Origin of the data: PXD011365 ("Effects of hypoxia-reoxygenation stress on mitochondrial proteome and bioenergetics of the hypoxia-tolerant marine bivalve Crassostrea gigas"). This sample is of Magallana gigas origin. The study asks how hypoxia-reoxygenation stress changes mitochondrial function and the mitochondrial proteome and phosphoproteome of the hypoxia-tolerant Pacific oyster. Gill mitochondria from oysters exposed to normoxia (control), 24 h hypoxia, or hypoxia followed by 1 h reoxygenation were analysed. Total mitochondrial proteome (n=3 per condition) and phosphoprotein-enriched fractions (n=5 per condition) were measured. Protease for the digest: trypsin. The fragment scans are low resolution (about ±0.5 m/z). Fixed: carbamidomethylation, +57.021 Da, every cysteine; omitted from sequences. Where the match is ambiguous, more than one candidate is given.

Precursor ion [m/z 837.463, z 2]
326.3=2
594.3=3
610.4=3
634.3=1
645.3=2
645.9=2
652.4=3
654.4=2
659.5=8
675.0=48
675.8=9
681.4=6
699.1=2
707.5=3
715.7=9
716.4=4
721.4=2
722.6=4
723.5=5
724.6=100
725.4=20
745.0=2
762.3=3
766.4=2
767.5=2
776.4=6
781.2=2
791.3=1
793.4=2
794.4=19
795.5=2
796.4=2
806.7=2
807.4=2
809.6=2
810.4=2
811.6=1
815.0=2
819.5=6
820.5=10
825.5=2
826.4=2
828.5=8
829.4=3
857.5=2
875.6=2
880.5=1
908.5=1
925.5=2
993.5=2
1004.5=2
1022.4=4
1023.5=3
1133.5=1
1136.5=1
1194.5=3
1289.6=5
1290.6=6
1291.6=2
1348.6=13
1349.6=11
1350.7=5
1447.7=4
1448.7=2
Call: LLPNTIDIISFGENK 0.90
Elemental formula: C76H124N18O24
Calculated mass: 1672.9036 Da
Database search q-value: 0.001
Peak assignments:
326.3=2 unknown
594.3=3 y5+
610.4=3 unknown
634.3=1 unknown
645.3=2 unknown
645.9=2 unknown
652.4=3 b6+
654.4=2 unknown
659.5=8 unknown
675.0=48 unknown
675.8=9 unknown
681.4=6 y6+
699.1=2 unknown
707.5=3 unknown
715.7=9 unknown
716.4=4 unknown
721.4=2 unknown
722.6=4 unknown
723.5=5 unknown
724.6=100 y13++
725.4=20 unknown
745.0=2 unknown
762.3=3 unknown
766.4=2 unknown
767.5=2 b7+
776.4=6 y7-H2O+
781.2=2 unknown
791.3=1 unknown
793.4=2 unknown
794.4=19 y7+
795.5=2 y7+ 13C
796.4=2 unknown
806.7=2 unknown
807.4=2 unknown
809.6=2 unknown
810.4=2 unknown
811.6=1 unknown
815.0=2 unknown
819.5=6 unknown
820.5=10 unknown
825.5=2 unknown
826.4=2 unknown
828.5=8 parent-H2O++
829.4=3 unknown
857.5=2 unknown
875.6=2 unknown
880.5=1 b8+
908.5=1 unknown
925.5=2 unknown
993.5=2 b9+
1004.5=2 y9-H2O+
1022.4=4 y9+
1023.5=3 y9+ 13C
1133.5=1 unknown
1136.5=1 unknown
1194.5=3 unknown
1289.6=5 unknown
1290.6=6 unknown
1291.6=2 unknown
1348.6=13 unknown
1349.6=11 unknown
1350.7=5 unknown
1447.7=4 y13+
1448.7=2 y13+ 13C